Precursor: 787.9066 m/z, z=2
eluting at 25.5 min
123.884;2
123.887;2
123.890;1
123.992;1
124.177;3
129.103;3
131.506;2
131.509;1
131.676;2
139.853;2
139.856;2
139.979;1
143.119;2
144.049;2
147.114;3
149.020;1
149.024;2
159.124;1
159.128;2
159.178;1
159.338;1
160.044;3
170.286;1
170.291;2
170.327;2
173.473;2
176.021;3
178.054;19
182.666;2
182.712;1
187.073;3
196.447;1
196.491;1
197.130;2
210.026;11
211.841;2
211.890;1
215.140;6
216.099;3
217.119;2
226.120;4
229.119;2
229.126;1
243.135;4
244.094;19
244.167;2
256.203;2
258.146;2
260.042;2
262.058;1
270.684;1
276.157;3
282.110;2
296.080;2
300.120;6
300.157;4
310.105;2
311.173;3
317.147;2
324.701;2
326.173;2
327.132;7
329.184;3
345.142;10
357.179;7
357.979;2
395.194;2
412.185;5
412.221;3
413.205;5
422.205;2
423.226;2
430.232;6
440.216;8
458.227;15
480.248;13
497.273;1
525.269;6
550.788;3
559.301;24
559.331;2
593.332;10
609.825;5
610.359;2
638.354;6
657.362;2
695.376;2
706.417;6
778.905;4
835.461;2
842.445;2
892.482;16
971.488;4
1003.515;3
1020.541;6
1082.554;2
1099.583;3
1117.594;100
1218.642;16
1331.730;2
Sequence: GGELTPQGEIIGFEK
Posterior probability: 99%
PTMs: none | Theoretical neutral mass: 1573.7988 Da | Error: -0.1 ppm | Explained intensity: 67% | Bonds covered: 12 of 14 | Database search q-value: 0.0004 | From protein: HicB-like antitoxin of toxin-antitoxin system domain-containing protein (KsCSTR_16300, Q1Q1U0) | Taxon: Kuenenia stuttgartiensis | Residues the ladder does not order: G1-E3
Peaks accounted for: [(147.11, "y(1)"), (276.16, "y(2)"), (423.23, "y(3)"), (480.25, "y(4)"), (593.33, "y(5)"), (706.42, "y(6)"), (835.46, "y(7)"), (892.48, "y(8)"), (1020.54, "y(9)"), (1117.59, "y(10)"), (559.30, "y(10)^2"), (1218.64, "y(11)"), (609.83, "y(11)^2"), (1331.73, "y(12)"), (244.09, "b(3)"), (357.18, "b(4)"), (458.23, "b(5)"), (129.10, "y(1)-H2O"), (258.15, "y(2)-H2O"), (1003.52, "y(9)-NH3"), (1099.58, "y(10)-H2O"), (550.79, "y(10)-NH3^2"), (657.36, "y(12)-H2O^2"), (440.22, "b(5)-H2O"), (216.10, "a(3)"), (329.18, "a(4)"), (430.23, "a(5)"), (778.91, "precursor-H2O^2"), (187.07, "GE internal"), (197.13, "LT-H2O internal"), (215.14, "LT internal"), (226.12, "PQ internal"), (243.14, "EL internal"), (300.16, "GEL internal"), (412.19, "PQGE internal"), (525.27, "PQGEI internal"), (638.35, "PQGEII internal")]

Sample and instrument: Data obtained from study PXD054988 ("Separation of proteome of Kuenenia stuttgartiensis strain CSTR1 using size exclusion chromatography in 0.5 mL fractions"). Origin (species): Candidatus Kuenenia stuttgartensis. The sample: run type: fraction series; strain: CSTR1; material: cell extract; extract: size exclusion fraction F18 (0.5 mL); fraction: F18. Proteolysis: trypsin. MS/MS on Orbitrap Fusion, fragmentation by HCD.